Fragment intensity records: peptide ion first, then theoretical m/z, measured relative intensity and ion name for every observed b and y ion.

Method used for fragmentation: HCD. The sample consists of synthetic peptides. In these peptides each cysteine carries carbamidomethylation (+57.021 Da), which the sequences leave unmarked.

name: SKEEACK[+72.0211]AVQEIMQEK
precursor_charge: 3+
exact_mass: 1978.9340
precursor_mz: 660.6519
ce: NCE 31
mz_array: [147.113, 173.092, 216.134, 268.131, 273.132, 345.177, 453.205, 474.219, 488.724, 502.758, 535.254, 545.257, 638.334, 648.339, 753.868, 777.381, 852.900, 905.403, 905.440, 1004.508, 1075.545, 1275.661, 1506.729]
intensity_array: [76, 10, 22, 2, 100, 5, 2, 15, 10, 3, 62, 36, 14, 46, 6, 29, 2, 1, 65, 41, 36, 5, 2]
annotation: ["y1", "b3(2+)", "b2", "y4(2+)", "b5(2+)", "b3", "b7(2+)", "b4", "b8(2+)", "y8(2+)", "y4", "b5", "y10(2+)", "y5", "y12(2+)", "y6", "b14(2+)", "b7", "y7", "y8", "y9", "y10", "y12"]

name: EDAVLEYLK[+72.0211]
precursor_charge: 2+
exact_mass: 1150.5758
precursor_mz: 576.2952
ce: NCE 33
mz_array: [245.077, 316.114, 369.208, 624.324, 737.408, 836.476, 907.513, 1022.540]
intensity_array: [27, 21, 3, 42, 100, 21, 21, 6]
annotation: ["b2", "b3", "y5(2+)", "y4", "y5", "y6", "y7", "y8"]

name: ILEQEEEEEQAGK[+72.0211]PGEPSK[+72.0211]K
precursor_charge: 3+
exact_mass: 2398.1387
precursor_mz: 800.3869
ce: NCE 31
mz_array: [147.113, 227.175, 347.229, 356.218, 407.719, 434.261, 484.277, 507.777, 531.314, 613.319, 717.378, 742.362, 793.365, 814.430, 871.404, 958.442, 983.450, 1000.447, 1071.568, 1129.490, 1142.605, 1257.548, 1328.585, 1385.607]
intensity_array: [9, 11, 7, 2, 21, 2, 5, 6, 47, 6, 11, 19, 2, 100, 9, 5, 1, 6, 14, 5, 5, 5, 5, 2]
annotation: ["y1", "b2", "y2", "b3", "y7(2+)", "y3", "b4", "y8(2+)", "y4", "b5", "y6", "b6", "b13(2+)", "y7", "b7", "y16(2+)", "b17(2+)", "b8", "y9", "b9", "y10", "b10", "b11", "b12"]

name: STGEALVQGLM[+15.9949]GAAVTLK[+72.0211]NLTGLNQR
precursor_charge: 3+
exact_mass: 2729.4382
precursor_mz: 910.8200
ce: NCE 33
mz_array: [175.119, 189.087, 303.178, 375.151, 417.220, 446.188, 530.305, 559.272, 587.326, 658.341, 688.374, 786.399, 801.458, 843.421, 915.501, 956.505, 1103.540, 1115.617, 1160.562, 1228.701, 1231.599, 1302.636, 1329.749, 1401.704, 1428.817, 1499.854, 1627.913]
intensity_array: [27, 10, 14, 8, 35, 7, 14, 27, 79, 11, 100, 9, 41, 10, 95, 7, 7, 71, 4, 25, 5, 7, 48, 4, 14, 11, 6]
annotation: ["y1", "b2", "y2", "b4", "y3", "b5", "y4", "b6", "y5", "b7", "y6", "b8", "y7", "b9", "y8", "b10", "b11", "y9", "b12", "y10", "b13", "b14", "y11", "b15", "y12", "y13", "y15"]

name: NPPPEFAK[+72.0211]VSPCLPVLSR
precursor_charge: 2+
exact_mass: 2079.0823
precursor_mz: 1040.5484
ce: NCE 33
mz_array: [175.119, 212.103, 262.151, 309.156, 375.235, 535.251, 571.356, 682.320, 684.440, 753.357, 953.473, 1052.541, 1139.573, 1509.741]
intensity_array: [48, 39, 22, 58, 15, 6, 100, 6, 13, 9, 10, 10, 7, 5]
annotation: ["y1", "b2", "y2", "b3", "y3", "b5", "y5", "b6", "y6", "b7", "b8", "b9", "b10", "b13"]

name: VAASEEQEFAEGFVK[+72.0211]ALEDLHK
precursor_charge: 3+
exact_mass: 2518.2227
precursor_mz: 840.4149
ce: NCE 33
mz_array: [147.113, 171.113, 242.150, 284.172, 321.166, 329.182, 397.256, 458.225, 512.283, 513.285, 562.819, 587.267, 641.325, 664.864, 715.326, 754.409, 764.904, 825.446, 844.368, 991.437, 1025.563, 1062.474, 1124.631, 1191.516, 1248.538, 1271.699, 1328.721, 1395.606, 1457.763, 1528.801, 1675.869, 1804.912]
intensity_array: [18, 94, 22, 52, 2, 10, 29, 5, 32, 19, 6, 4, 40, 4, 6, 55, 4, 100, 16, 9, 91, 7, 48, 4, 11, 14, 50, 3, 21, 26, 11, 3]
annotation: ["y1", "b2", "b3", "y2", "y5(2+)", "b4", "y3", "b5", "y4", "y8(2+)", "y9(2+)", "b6", "y5", "y11(2+)", "b7", "y6", "y13(2+)", "y7", "b8", "b9", "y8", "b10", "y9", "b11", "b12", "y10", "y11", "b13", "y12", "y13", "y14", "y15"]

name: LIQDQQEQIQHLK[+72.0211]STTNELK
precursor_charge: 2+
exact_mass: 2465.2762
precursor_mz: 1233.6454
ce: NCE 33
mz_array: [147.113, 227.175, 260.197, 355.234, 389.239, 470.261, 503.282, 598.320, 604.330, 705.378, 792.410, 983.479, 992.526, 1096.563, 1105.610, 1242.669, 1361.681, 1370.727]
intensity_array: [25, 38, 47, 37, 14, 29, 24, 16, 33, 33, 100, 28, 51, 13, 29, 54, 16, 15]
annotation: ["y1", "b2", "y2", "b3", "y3", "b4", "y4", "b5", "y5", "y6", "y7", "b8", "y8", "b9", "y9", "y10", "b11", "y11"]